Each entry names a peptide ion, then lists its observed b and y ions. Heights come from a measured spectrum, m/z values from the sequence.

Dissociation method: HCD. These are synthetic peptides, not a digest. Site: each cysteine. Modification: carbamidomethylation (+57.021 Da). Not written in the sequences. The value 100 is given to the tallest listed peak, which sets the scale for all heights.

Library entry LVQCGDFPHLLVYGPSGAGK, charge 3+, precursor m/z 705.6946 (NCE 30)
x=147.113 y=10.97 = y1
x=204.134 y=26.54 = y2
x=213.160 y=81.01 = b2
x=258.642 y=7.42 = y6(2+)
x=275.171 y=9.11 = y3
x=287.153 y=2.49 = y7(2+)
x=332.193 y=18.73 = y4
x=341.218 y=35.82 = b3
x=368.685 y=6.29 = y8(2+)
x=419.225 y=5.87 = y5
x=501.249 y=5.04 = b4
x=516.278 y=33.08 = y6
x=527.742 y=5.78 = b9(2+)
x=573.299 y=75.59 = y7
x=584.284 y=9.80 = b10(2+)
x=599.833 y=20.83 = y12(2+)
x=640.826 y=3.63 = b11(2+)
x=648.359 y=37.99 = y13(2+)
x=721.893 y=30.57 = y14(2+)
x=736.362 y=86.91 = y8
x=779.407 y=8.83 = y15(2+)
x=807.917 y=52.54 = y16(2+)
x=835.431 y=49.66 = y9
x=887.933 y=100.00 = y17(2+)
x=892.445 y=2.52 = b16(2+)
x=948.515 y=53.12 = y10
x=951.962 y=46.12 = y18(2+)
x=984.985 y=4.72 = b19(2+)
x=1001.496 y=9.82 = y19(2+)
x=1054.477 y=3.78 = b9
x=1061.599 y=21.86 = y11
x=1167.562 y=7.35 = b10
x=1198.658 y=10.80 = y12
x=1295.711 y=22.62 = y13
x=1442.779 y=5.26 = y14

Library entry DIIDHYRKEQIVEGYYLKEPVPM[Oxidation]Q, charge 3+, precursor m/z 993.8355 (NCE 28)
x=147.076 y=25.15 = y1
x=229.118 y=4.82 = b2
x=294.112 y=8.23 = y2
x=391.165 y=100.00 = y3
x=587.286 y=6.43 = y5
x=649.828 y=9.27 = b10(2+)
x=706.370 y=12.81 = b11(2+)
x=755.904 y=26.49 = b12(2+)
x=820.426 y=18.26 = b13(2+)
x=844.423 y=6.17 = y7
x=848.936 y=5.03 = b14(2+)
x=930.468 y=12.98 = b15(2+)
x=957.507 y=8.59 = y8
x=1012.000 y=14.93 = b16(2+)
x=1068.542 y=14.45 = b17(2+)
x=1132.589 y=13.24 = b18(2+)
x=1197.110 y=18.25 = b19(2+)
x=1245.637 y=6.37 = b20(2+)
x=1295.171 y=37.30 = b21(2+)

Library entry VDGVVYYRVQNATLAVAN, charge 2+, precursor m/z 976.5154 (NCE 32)
x=133.061 y=9.93 = y1
x=204.098 y=11.64 = y2
x=215.103 y=16.76 = b2
x=272.124 y=100.00 = b3
x=303.166 y=5.32 = y3
x=371.193 y=82.28 = b4
x=374.203 y=2.91 = y4
x=470.261 y=24.19 = b5
x=590.311 y=3.17 = b10(2+)
x=633.324 y=19.96 = b6
x=647.333 y=10.17 = b11(2+)
x=682.852 y=26.20 = b12(2+)
x=733.375 y=18.82 = b13(2+)
x=789.917 y=9.23 = b14(2+)
x=796.388 y=5.65 = b7
x=825.436 y=6.12 = b15(2+)
x=952.489 y=21.53 = b8
x=1051.557 y=19.57 = b9
x=1156.643 y=3.92 = y11
x=1179.616 y=25.59 = b10
x=1293.659 y=11.31 = b11
x=1319.707 y=5.92 = y12
x=1364.696 y=19.64 = b12
x=1465.743 y=29.27 = b13
x=1482.770 y=11.02 = y13
x=1578.828 y=15.20 = b14
x=1581.838 y=3.85 = y14
x=1649.865 y=15.59 = b15

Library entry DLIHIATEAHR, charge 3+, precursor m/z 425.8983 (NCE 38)
x=156.593 y=17.92 = y2(2+)
x=175.119 y=100.00 = y1
x=192.111 y=6.97 = y3(2+)
x=229.118 y=20.03 = b2
x=240.134 y=14.88 = b4(2+)
x=312.178 y=47.09 = y2
x=383.215 y=65.19 = y3
x=467.746 y=26.25 = y8(2+)
x=479.261 y=40.72 = b4
x=512.258 y=42.97 = y4
x=592.345 y=11.54 = b5
x=613.305 y=38.62 = y5
x=684.342 y=87.11 = y6
x=797.426 y=61.08 = y7

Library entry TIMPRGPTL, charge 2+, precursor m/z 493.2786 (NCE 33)
x=132.102 y=3.29 = y1
x=215.139 y=36.25 = b2
x=233.150 y=0.46 = y2
x=320.692 y=2.41 = y6(2+)
x=330.202 y=0.92 = y3
x=346.180 y=0.57 = b3
x=377.207 y=0.52 = b7(2+)
x=386.213 y=3.06 = y7(2+)
x=387.224 y=0.79 = y4
x=543.325 y=4.17 = y5
x=599.333 y=0.59 = b5
x=640.378 y=77.05 = y6
x=656.355 y=0.64 = b6
x=753.408 y=3.58 = b7
x=771.418 y=100.00 = y7
x=854.455 y=1.64 = b8
x=884.502 y=2.60 = y8

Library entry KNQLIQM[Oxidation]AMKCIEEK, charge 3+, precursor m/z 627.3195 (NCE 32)
x=147.113 y=100.00 = y1
x=243.145 y=21.64 = b2
x=276.155 y=97.68 = y2
x=363.219 y=18.79 = b6(2+)
x=371.204 y=16.38 = b3
x=403.707 y=7.95 = y6(2+)
x=405.198 y=21.07 = y3
x=436.737 y=25.43 = b7(2+)
x=469.228 y=10.30 = y7(2+)
x=484.288 y=33.38 = b4
x=504.746 y=10.83 = y8(2+)
x=518.282 y=18.89 = y4
x=578.264 y=22.19 = y9(2+)
x=597.372 y=49.19 = b5
x=642.293 y=20.78 = y10(2+)
x=678.313 y=62.35 = y5
x=681.838 y=19.48 = b11(2+)
x=698.835 y=36.04 = y11(2+)
x=725.430 y=25.56 = b6
x=738.380 y=14.04 = b12(2+)
x=755.377 y=38.72 = y12(2+)
x=802.901 y=17.55 = b13(2+)
x=806.408 y=53.30 = y6
x=819.407 y=28.34 = y13(2+)
x=867.423 y=7.06 = b14(2+)
x=872.466 y=7.59 = b7
x=876.428 y=74.10 = y14(2+)
x=937.448 y=37.50 = y7
x=943.503 y=14.48 = b8
x=1008.485 y=39.64 = y8
x=1074.543 y=17.07 = b9
x=1155.521 y=14.76 = y9
x=1283.579 y=15.18 = y10
x=1396.663 y=7.02 = y11

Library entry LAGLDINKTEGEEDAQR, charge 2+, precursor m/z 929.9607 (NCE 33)
x=175.119 y=22.80 = y1
x=185.128 y=25.59 = b2
x=242.150 y=56.45 = b3
x=303.178 y=6.33 = y2
x=355.234 y=9.02 = b4
x=374.215 y=73.73 = y3
x=413.245 y=1.27 = b8(2+)
x=470.261 y=60.35 = b5
x=489.242 y=19.06 = y4
x=581.770 y=8.33 = y10(2+)
x=583.345 y=10.19 = b6
x=618.284 y=20.51 = y5
x=638.792 y=10.02 = y11(2+)
x=695.334 y=14.94 = y12(2+)
x=697.388 y=5.74 = b7
x=743.357 y=0.81 = b14(2+)
x=747.327 y=7.08 = y6
x=752.847 y=15.21 = y13(2+)
x=804.348 y=57.71 = y7
x=809.389 y=5.99 = y14(2+)
x=825.483 y=6.59 = b8
x=837.900 y=30.71 = y15(2+)
x=873.419 y=21.37 = y16(2+)
x=926.531 y=8.52 = b9
x=933.391 y=43.95 = y8
x=1034.438 y=100.00 = y9
x=1055.573 y=6.58 = b10
x=1112.595 y=1.00 = b11
x=1162.533 y=37.65 = y10
x=1276.576 y=63.33 = y11
x=1370.680 y=1.57 = b13
x=1389.661 y=17.79 = y12
x=1485.707 y=4.93 = b14
x=1504.687 y=19.24 = y13
x=1556.744 y=0.87 = b15
x=1617.771 y=0.83 = y14
x=1674.793 y=3.33 = y15
x=1684.802 y=0.96 = b16

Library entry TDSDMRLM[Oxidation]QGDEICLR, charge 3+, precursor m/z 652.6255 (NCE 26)
x=175.119 y=1.35 = y1
x=217.082 y=27.98 = b2
x=281.163 y=0.91 = y4(2+)
x=304.114 y=3.62 = b3
x=419.141 y=1.82 = b4
x=448.234 y=6.52 = y3
x=483.705 y=3.56 = b8(2+)
x=547.734 y=1.62 = b9(2+)
x=561.318 y=7.18 = y4
x=569.255 y=1.83 = y9(2+)
x=625.797 y=1.87 = y10(2+)
x=633.758 y=1.93 = b11(2+)
x=690.360 y=9.42 = y5
x=698.279 y=1.24 = b12(2+)
x=703.848 y=7.56 = y11(2+)
x=706.282 y=3.45 = b6
x=769.368 y=24.24 = y12(2+)
x=805.387 y=9.11 = y6
x=819.367 y=1.69 = b7
x=826.881 y=18.62 = y13(2+)
x=862.409 y=18.52 = y7
x=870.397 y=100.00 = y14(2+)
x=927.911 y=20.89 = y15(2+)
x=966.402 y=3.42 = b8
x=990.467 y=5.17 = y8

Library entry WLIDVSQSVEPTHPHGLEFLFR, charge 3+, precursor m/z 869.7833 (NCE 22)
x=175.119 y=9.42 = y1
x=300.171 y=83.54 = b2
x=413.255 y=17.25 = b3
x=528.282 y=13.04 = b4
x=558.303 y=5.35 = y9(2+)
x=627.350 y=27.73 = b5
x=714.382 y=9.12 = b6
x=725.883 y=39.79 = y12(2+)
x=746.875 y=6.26 = b13(2+)
x=790.404 y=15.88 = y13(2+)
x=839.939 y=19.92 = y14(2+)
x=842.441 y=18.32 = b7
x=883.455 y=47.83 = y15(2+)
x=929.473 y=6.26 = b8
x=947.484 y=26.95 = y16(2+)
x=991.000 y=100.00 = y17(2+)
x=1013.505 y=6.94 = b18(2+)
x=1040.534 y=21.47 = y18(2+)
x=1098.048 y=59.57 = y19(2+)
x=1154.590 y=74.37 = y20(2+)
x=1157.584 y=9.65 = b10

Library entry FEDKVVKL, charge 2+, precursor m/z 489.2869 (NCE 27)
x=132.102 y=27.22 = y1
x=260.197 y=52.59 = y2
x=277.118 y=60.79 = b2
x=293.718 y=1.53 = y5(2+)
x=351.231 y=17.07 = y6(2+)
x=359.265 y=16.70 = y3
x=359.692 y=0.80 = b6(2+)
x=392.145 y=16.33 = b3
x=415.753 y=12.47 = y7(2+)
x=423.740 y=35.64 = b7(2+)
x=458.334 y=13.43 = y4
x=520.240 y=19.95 = b4
x=586.429 y=15.94 = y5
x=619.309 y=53.17 = b5
x=701.456 y=88.87 = y6
x=718.377 y=100.00 = b6
x=830.498 y=36.47 = y7
x=846.472 y=8.98 = b7

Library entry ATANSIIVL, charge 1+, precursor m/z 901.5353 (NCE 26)
x=231.170 y=4.35 = y2
x=344.254 y=5.05 = y3
x=358.172 y=17.26 = b4
x=445.204 y=29.52 = b5
x=558.288 y=100.00 = b6
x=671.372 y=76.56 = b7
x=770.441 y=52.93 = b8

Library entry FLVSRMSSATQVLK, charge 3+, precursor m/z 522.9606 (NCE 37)
x=147.113 y=67.87 = y1
x=260.197 y=54.00 = y2
x=261.160 y=33.01 = b2
x=359.265 y=11.92 = y3
x=360.228 y=2.01 = b3
x=487.324 y=2.83 = y4
x=588.372 y=5.62 = y5
x=604.327 y=26.83 = y11(2+)
x=653.861 y=100.00 = y12(2+)
x=659.409 y=2.49 = y6
x=710.403 y=29.03 = y13(2+)

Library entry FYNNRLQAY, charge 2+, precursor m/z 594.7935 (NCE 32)
x=182.081 y=34.52 = y1
x=253.118 y=17.52 = y2
x=311.139 y=11.39 = b2
x=348.167 y=2.65 = b5(2+)
x=381.177 y=1.61 = y3
x=404.709 y=1.66 = b6(2+)
x=425.182 y=1.51 = b3
x=468.738 y=2.98 = b7(2+)
x=504.257 y=1.22 = b8(2+)
x=650.362 y=3.35 = y5
x=695.326 y=18.14 = b5
x=764.405 y=16.24 = y6
x=808.410 y=12.99 = b6
x=878.448 y=100.00 = y7
x=936.469 y=29.54 = b7
x=1007.506 y=8.89 = b8
x=1041.511 y=27.54 = y8